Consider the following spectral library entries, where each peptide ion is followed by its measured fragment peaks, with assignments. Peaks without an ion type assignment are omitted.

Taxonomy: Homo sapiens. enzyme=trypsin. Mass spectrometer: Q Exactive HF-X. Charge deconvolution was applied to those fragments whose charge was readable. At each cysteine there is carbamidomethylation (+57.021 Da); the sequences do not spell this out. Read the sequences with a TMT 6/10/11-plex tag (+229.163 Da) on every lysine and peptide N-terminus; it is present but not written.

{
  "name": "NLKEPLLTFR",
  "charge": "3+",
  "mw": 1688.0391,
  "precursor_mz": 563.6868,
  "peakList": [[102.0553, 8, "imm E"], [112.0872, 11, "imm R-NH3"], [120.0812, 38, "imm F"], [158.0930, 24, "y1-NH3"], [175.1196, 93, "y1"], [230.1712, 96, "cleaved tag"], [305.1618, 18, "y2-NH3"], [316.2191, 10, "a1"], [322.1888, 10, "y2"], [344.2144, 37, "b1"], [423.2372, 11, "y3"], [429.3040, 10, "a2"], [457.2989, 11, "b2"], [536.3224, 13, "y4"], [746.4590, 74, "y6"], [786.5628, 12, "a3"], [814.5582, 37, "b3"], [915.6055, 39, "a4"], [943.6013, 100, "b4"], [1040.6547, 31, "b5"], [1125.7439, 53, "a6"], [1153.7388, 91, "b6"], [1232.7621, 12, "y8"]]
}
Confidence: very strong, 99%